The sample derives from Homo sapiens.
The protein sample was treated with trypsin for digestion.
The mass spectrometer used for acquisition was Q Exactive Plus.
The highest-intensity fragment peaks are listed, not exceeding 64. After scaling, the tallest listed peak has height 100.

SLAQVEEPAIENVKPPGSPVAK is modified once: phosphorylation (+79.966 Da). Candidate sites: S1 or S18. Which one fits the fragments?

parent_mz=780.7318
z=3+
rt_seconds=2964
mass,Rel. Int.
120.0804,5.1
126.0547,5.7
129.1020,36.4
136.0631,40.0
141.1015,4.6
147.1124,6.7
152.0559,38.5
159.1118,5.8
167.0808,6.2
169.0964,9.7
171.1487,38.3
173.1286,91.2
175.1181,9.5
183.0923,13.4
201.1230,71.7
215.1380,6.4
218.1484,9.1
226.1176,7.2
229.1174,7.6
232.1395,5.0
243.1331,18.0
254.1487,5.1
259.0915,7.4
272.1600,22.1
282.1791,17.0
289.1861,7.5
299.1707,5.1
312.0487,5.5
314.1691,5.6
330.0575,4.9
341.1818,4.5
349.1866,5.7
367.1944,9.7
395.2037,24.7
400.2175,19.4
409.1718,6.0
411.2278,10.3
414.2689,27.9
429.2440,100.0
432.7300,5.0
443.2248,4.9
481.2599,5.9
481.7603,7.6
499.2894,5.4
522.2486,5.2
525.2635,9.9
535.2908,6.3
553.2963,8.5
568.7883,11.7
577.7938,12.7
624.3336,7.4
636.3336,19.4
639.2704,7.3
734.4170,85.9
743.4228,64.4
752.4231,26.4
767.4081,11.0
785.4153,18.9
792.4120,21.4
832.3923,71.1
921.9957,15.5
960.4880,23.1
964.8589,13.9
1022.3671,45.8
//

Modification site S18, peptide SLAQVEEPAIENVKPPGS(ph)PVAK. Modification at S18 explains b3 at 272.1600, y8 at 832.3923 and y9 at 960.4880; modification at S1 does not.

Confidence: high
Marked peaks: {"129.1020": "y1-18", "141.1015": "internal PA-28", "147.1124": "y1", "159.1118": "y3^2", "169.0964": "internal PA", "173.1286": "a2", "201.1230": "b2", "215.1380": "internal IE-28", "218.1484": "y2", "229.1174": "internal VE", "243.1331": "internal IE", "254.1487": "b3-18", "259.0915": "internal EE", "272.1600": "b3", "282.1791": "internal PAI", "299.1707": "internal AQV", "314.1691": "internal AIE", "400.2175": "b4", "414.2689": "y4", "499.2894": "b5", "525.2635": "internal PAIEN", "624.3336": "internal PAIENV", "734.4170": "y8-98", "743.4228": "y15-98^2", "792.4120": "y15^2", "832.3923": "y8", "921.9957": "y18-98^2", "960.4880": "y9"}